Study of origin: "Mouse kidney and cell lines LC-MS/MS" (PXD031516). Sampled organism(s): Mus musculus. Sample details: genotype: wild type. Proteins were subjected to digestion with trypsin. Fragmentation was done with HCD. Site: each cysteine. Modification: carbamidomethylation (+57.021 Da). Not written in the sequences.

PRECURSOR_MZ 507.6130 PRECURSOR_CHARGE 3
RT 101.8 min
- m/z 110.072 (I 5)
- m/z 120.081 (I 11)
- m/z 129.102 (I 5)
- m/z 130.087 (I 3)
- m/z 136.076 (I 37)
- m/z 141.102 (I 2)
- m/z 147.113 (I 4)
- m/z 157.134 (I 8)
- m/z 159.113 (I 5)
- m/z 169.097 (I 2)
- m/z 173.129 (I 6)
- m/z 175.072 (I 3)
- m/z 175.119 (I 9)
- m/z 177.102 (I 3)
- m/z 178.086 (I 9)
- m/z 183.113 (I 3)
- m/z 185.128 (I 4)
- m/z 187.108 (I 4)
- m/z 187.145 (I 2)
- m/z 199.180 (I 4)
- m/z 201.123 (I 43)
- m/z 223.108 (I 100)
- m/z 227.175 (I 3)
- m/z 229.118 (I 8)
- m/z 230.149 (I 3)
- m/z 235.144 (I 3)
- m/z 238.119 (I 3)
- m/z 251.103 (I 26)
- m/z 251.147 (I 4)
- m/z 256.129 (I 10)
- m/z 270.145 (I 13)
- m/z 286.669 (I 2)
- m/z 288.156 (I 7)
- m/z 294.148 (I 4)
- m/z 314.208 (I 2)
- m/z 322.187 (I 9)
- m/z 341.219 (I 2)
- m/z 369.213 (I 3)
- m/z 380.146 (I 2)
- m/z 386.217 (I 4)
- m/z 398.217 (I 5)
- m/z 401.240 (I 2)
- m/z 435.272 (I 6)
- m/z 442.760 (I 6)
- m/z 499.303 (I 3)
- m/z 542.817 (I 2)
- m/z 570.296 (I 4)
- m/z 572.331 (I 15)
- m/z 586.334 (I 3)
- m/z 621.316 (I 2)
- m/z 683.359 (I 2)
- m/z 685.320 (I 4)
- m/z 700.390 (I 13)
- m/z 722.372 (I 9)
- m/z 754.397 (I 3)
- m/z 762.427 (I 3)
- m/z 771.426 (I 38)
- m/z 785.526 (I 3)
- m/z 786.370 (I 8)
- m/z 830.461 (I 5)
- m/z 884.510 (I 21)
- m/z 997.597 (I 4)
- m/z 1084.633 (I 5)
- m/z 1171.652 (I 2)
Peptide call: SYVSSLLAQHLFR
Assignment confidence: 99%
PTMs: none; Chemical formula: C70H109N19O19; Theoretical neutral mass: 1519.8147 Da; Protein's organism: Mus musculus; Stretches of unproven order: S1-Y2
Ion assignments: y1 175.119, y2 322.187, y3 435.272, y4 572.331, y4^2 286.669, y5 700.390, y6 771.426, y6^2 386.217, y7 884.510, y7^2 442.760, y8 997.597, y8^2 499.303, y9 1084.633, y9^2 542.817, y10 1171.652, y10^2 586.334, b2 251.103, y5-NH3 683.359, y6-NH3 754.397, a2 223.108, internal LA-CO 157.134, internal VS-CO 159.113, internal VS-H2O 169.097, internal SL-CO 173.129, internal SS 175.072, internal SL-H2O 183.113, internal LA 185.128, internal VS 187.108, internal LL-CO 199.180, internal SL 201.123, internal LL 227.175, internal SSL-H2O 270.145, internal SSL 288.156, internal SLL 314.208, internal HLF 398.217, internal SSLL 401.240, H immonium 110.072, F immonium 120.081, Y immonium 136.076